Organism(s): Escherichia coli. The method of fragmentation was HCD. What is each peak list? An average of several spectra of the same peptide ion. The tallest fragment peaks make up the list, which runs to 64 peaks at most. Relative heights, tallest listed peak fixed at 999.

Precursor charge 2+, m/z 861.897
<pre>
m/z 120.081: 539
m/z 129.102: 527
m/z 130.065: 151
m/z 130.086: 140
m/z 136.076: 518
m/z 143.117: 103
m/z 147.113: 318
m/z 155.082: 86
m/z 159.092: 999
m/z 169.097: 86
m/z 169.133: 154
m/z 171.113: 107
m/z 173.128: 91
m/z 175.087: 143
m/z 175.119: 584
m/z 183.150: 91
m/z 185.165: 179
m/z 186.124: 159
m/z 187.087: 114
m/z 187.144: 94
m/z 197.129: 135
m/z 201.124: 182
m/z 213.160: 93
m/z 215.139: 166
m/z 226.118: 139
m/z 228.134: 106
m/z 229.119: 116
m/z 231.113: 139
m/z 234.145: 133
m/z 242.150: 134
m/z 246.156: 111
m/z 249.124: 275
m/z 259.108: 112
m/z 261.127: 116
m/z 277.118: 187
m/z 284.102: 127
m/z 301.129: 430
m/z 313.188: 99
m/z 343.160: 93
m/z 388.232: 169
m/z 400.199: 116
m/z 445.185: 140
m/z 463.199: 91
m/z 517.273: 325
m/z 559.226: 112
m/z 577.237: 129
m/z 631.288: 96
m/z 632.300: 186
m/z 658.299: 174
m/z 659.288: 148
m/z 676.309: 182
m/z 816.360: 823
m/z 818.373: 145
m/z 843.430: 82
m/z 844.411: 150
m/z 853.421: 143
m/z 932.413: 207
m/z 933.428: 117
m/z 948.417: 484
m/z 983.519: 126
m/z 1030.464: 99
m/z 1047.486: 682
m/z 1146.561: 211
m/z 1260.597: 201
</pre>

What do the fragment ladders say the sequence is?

Converting the precursor at m/z 861.897 (2+) to neutral mass gives 1721.779 Da.

y-ion ladder, read starting at the C-terminus, from H2O plus a proton (19.018):
y1 175.119: +156.101 = R
y2 246.156: +71.037 = A
y4 388.232: +142.076 = maybe A + A
y5 517.273: +129.041 = E
y6 632.300: +115.027 = D
y7 818.373: +186.073 = W
y8 948.417: +130.044 = N(+15.99)
y9 1047.486: +99.069 = V
y10 1146.561: +99.075 = V
y11 1260.597: +114.036 = N
The gap from the last y ion to the whole peptide (MH+) is 462.19, which corresponds to a gap, left open

b series | from N-terminus | start H+ (1.007):
b2 277.118: +276.111 = a gap that may be E + F (this step gives no order)
b3 463.199: +186.081 = W
b4 577.237: +114.038 = N
b5 676.309: +99.072 = V

Together the steps give [gap 276.111]WNVVN[Oxidation]WDE[gap 142.076]AR, with each open stretch written as its mass.

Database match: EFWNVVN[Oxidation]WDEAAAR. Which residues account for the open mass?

Gap 276.111 -> EF (276.111)
Gap 142.076 -> AA (142.074)
Total: 1721.780 Da calculated, 1721.779 Da from the precursor.

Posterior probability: 0.99
Fragment matches:
  120.081 immonium F
  159.092 immonium W
  175.119 y1
  246.156 y2
  249.124 a2
  259.108 b2-18
  277.118 b2
  301.129 WN internal
  313.188 NVV internal
  343.160 EAAA internal
  388.232 y4
  400.199 WNV internal
  445.185 b3-18
  463.199 b3
  517.273 y5
  559.226 b4-18
  577.237 b4
  632.300 y6
  658.299 b5-18
  659.288 b5-17
  676.309 b5
  818.373 y7
  948.417 y8
  1030.464 y9-17
  1047.486 y9
  1146.561 y10
  1260.597 y11